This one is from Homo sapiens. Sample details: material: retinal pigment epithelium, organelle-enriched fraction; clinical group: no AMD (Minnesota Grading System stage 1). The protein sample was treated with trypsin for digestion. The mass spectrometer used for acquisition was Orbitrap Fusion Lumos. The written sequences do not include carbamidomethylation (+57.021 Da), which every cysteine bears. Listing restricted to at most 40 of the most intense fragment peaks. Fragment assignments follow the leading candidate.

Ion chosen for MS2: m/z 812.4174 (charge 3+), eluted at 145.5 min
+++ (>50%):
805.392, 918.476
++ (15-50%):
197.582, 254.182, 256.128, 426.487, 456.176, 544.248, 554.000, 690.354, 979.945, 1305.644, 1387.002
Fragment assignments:
- 690.354: y6
- 805.392: y7 +D
- 918.476: y8 +I
- 1305.644: y12
- 256.128: b3-H2O
Assignment: SSVIQVFQQLGCAVIDVDVMAR (prob. 60%); something unlisted (prob. 40%)
Measured neutral mass: 2434.230 Da